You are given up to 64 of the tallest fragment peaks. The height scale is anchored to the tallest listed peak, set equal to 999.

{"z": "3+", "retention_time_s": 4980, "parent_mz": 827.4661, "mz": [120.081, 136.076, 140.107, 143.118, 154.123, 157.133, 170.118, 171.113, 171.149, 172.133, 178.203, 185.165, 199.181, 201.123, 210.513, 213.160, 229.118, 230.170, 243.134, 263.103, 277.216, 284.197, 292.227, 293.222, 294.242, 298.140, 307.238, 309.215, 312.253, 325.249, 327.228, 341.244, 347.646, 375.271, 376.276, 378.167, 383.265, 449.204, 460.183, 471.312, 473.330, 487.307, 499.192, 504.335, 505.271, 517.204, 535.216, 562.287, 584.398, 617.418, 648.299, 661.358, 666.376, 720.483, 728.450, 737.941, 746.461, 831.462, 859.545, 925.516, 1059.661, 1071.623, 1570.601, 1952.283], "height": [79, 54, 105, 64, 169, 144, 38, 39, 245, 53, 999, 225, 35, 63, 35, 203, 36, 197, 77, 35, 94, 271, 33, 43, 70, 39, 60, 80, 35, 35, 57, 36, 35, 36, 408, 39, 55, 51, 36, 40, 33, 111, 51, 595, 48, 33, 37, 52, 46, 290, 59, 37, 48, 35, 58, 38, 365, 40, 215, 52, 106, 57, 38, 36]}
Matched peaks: immonium F at 120.08; immonium Y at 136.08; int. AV-CO at 143.12; int. AV at 171.11; a2+ at 185.17; int. IS at 201.12; b2+ at 213.16; int. DL at 229.12; whole tag at 230.17; int. LE at 243.13; int. FD at 263.10; b3+ at 284.20; y3++ at 309.22; y1+ at 376.28; int. VYD at 378.17; b4+ at 383.27; int. AVYD at 449.20; y2-NH3+ at 487.31; y2+ at 504.34; y3+ at 617.42; b6+ at 661.36; y4-H2O+ at 728.45; y4+ at 746.46; b8+ at 831.46; y5+ at 859.55; y7+ at 1059.66
Shortlist:
* VIAVYDLGGGTFDISILEIQK(+229.16) [0.99]
Mods: a TMT 6/10/11-plex tag on K21; Formula: C112[13C]4H187N24[15N]O34; Theoretical neutral mass: 2479.3777 Da; Cleavages seen: 11 of 20; Protein: Stress-70 protein, mitochondrial (Hspa9, P38647); Protein positions: 239-259; Organism: Mus musculus; Measured neutral mass: 2479.376 Da; Order taken from the database: V1-I2, Y5-D6, L7-G8, G9-I14, S15-I16

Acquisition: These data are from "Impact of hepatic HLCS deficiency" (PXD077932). The sample derives from Mus musculus. Liver lysed in 8 M urea/TEAB, digested with LysC and trypsin, TMT 10-plex labelled, basic pH reverse-phase fractionation into 24 fractions, each run 2 h on Easy nLC 1200 with Orbitrap Fusion Lumos, HCD MS2. Sample conditions: run type: fraction series; material: liver; genotype: Hlcs floxed; time: 24 h fasted; tmt mix: eGFP-injected control and iCre-injected Hlcs liver knockout; fraction: 8. The digestion used trypsin. Precursors were fragmented using HCD; instrument: Orbitrap Fusion Lumos.